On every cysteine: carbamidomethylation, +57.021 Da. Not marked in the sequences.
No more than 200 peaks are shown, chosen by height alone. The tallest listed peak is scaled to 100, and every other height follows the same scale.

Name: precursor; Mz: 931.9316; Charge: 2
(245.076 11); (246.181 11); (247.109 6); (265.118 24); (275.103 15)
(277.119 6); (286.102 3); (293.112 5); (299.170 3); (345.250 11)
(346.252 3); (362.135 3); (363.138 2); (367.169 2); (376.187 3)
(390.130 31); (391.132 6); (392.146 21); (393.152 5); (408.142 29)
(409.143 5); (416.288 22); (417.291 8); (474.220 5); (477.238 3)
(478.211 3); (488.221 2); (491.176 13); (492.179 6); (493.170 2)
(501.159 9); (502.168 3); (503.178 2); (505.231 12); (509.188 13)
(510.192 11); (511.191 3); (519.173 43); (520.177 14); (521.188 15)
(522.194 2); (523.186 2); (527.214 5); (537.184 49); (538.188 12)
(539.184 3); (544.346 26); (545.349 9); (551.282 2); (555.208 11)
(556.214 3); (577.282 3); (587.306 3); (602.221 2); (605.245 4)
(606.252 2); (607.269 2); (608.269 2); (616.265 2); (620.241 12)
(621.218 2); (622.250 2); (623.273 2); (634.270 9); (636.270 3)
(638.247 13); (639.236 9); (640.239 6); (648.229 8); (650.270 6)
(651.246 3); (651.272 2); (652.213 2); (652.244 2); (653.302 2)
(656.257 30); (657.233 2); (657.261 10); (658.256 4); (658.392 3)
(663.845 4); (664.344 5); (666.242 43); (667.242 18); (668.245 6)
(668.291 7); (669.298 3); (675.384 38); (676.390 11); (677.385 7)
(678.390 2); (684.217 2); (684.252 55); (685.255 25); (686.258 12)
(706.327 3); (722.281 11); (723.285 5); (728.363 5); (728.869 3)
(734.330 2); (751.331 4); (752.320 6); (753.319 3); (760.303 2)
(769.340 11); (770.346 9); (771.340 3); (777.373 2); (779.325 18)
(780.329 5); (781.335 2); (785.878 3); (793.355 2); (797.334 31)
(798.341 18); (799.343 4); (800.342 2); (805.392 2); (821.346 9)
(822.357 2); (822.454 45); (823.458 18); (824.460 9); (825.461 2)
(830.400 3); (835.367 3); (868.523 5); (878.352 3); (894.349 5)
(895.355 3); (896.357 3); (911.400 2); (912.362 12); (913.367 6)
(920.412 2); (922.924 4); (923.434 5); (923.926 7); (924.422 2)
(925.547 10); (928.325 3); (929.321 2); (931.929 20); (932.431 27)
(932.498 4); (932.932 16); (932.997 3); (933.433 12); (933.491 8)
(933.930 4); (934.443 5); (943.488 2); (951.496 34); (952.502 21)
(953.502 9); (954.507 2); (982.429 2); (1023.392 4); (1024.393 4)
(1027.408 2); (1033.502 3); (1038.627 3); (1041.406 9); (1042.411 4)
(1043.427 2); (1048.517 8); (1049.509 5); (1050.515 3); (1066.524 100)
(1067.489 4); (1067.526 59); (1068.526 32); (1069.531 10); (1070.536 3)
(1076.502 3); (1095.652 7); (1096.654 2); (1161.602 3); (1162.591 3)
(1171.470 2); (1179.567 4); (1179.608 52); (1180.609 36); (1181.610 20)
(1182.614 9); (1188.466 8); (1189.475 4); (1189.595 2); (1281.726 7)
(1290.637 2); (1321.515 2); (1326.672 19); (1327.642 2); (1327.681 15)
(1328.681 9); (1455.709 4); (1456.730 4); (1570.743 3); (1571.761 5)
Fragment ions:
internal DE 245.076
y2 246.181
a2 265.118
b2-18 275.103
internal EF 277.119
b2 293.112
internal QAV 299.170
y3 345.250
y3 M+1 346.252
internal FID 376.187
b3-18 390.130
b3-18 M+1 391.132
internal DEF 392.146
internal DEF M+1 393.152
b3 408.142
b3 M+1 409.143
y4 416.288
y4 M+1 417.291
internal FMQA 478.211
internal DEFI 505.231
a4 509.188
b4-18 519.173
b4-18 M+1 520.177
internal DEFM 523.186
b4 537.184
b4 M+1 538.188
y5 544.346
y5 M+1 545.349
internal YDEF 555.208
internal YDEF M+1 556.214
a5 656.257
a5 M+1 657.261
y11^2 663.845
y11^2 M+1 664.344
b5-18 666.242
b5-18 M+1 667.242
b5-18 M+2 668.245
y6 675.384
y6 M+1 676.390
b5 684.252
b5 M+1 685.255
b5 M+2 686.258
y12^2 728.363
y12^2 M+1 728.869
a6 769.340
a6 M+1 770.346
y13-17^2 777.373
b6-18 779.325
b6-18 M+1 780.329
b6-18 M+2 781.335
y13^2 785.878
b6 797.334
b6 M+1 798.341
b6 M+2 799.343
b6 M+3 800.342
y7 822.454
y7 M+1 823.458
y7 M+2 824.460
y7 M+3 825.461
b7-18 894.349
b7-18 M+1 895.355
b7 912.362
b7 M+1 913.367
p-18^2 922.924
p-18^2 M+1 923.434
p^2 931.929
p^2 M+1 932.431
p^2 M+2 932.932
p^2 M+3 933.433
y8 951.496
y8 M+1 952.502
y8 M+2 953.502
y8 M+3 954.507
b8-18 1023.392
b8-18 M+1 1024.393
b8 1041.406
b8 M+1 1042.411
y9-18 1048.517
y9 1066.524
y9 M+1 1067.526
y9 M+2 1068.526
y9 M+3 1069.531
y10-18 1161.602
y10-17 1162.591
y10 1179.608
y10 M+1 1180.609
y10 M+2 1181.610
y10 M+3 1182.614
b9 1188.466
b9 M+1 1189.475
y11 1326.672
y11 M+1 1327.681
y11 M+2 1328.681
y12 1455.709
y13 1570.743
Peptide candidates:
1. EYDEFIDEFMQAVVK, 99%
PTMs: none
Monoisotopic mass: 1861.8444 Da
Precursor mass error: +2.3 ppm
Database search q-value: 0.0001
Residues the ladder does not order: E1-Y2, V14-K15

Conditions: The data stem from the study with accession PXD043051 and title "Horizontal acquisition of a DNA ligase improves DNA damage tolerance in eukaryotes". Sample organism: Adineta vaga. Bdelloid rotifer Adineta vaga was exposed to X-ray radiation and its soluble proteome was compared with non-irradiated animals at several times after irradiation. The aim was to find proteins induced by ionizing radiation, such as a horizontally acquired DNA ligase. Experimental condition: material: whole animal soluble protein extract. Cleavage enzyme: trypsin. Acquired on timsTOF Pro.